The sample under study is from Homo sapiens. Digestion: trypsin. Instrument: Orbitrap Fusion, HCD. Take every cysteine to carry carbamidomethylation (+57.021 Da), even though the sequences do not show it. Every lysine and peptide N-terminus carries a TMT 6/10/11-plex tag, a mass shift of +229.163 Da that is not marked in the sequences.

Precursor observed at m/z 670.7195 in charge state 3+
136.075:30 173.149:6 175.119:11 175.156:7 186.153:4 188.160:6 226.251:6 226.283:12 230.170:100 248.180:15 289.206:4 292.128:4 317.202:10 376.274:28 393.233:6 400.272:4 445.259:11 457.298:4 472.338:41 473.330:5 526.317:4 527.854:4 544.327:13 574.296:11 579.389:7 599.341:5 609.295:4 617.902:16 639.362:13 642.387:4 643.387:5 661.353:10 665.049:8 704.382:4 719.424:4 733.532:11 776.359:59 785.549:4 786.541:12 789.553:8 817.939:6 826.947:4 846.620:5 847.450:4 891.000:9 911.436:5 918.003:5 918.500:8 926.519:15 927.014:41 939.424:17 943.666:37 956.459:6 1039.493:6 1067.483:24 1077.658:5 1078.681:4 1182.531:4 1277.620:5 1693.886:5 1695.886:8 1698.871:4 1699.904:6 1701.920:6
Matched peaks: 136.075 -> Imm-Y | 230.170 -> tag ion | 289.206 -> a1 | 292.128 -> internal YQ | 317.202 -> b1 | 376.274 -> y1 | 445.259 -> b2 | 472.338 -> y4²⁺ | 527.854 -> y5-NH3²⁺ | 574.296 -> b3 | 617.902 -> y6²⁺ | 665.049 -> precursor-NH3³⁺ | 733.532 -> y2 | 776.359 -> b5 | 817.939 -> b10²⁺ | 846.620 -> y3 | 939.424 -> b6 | 943.666 -> y4 | 1039.493 -> a7 | 1067.483 -> b7 | 1277.620 -> b9
Match: SQESDYQPIKK (99%)
Modifications: only the fixed ones
Formula: C81[13C]12H151N18[15N]3O27
Monoisotopic mass: 2009.1402 Da
Mass error: -1.7 ppm
Cleavages seen: 9 of 10
Species: Homo sapiens
Residues the ladder does not order: S4-D5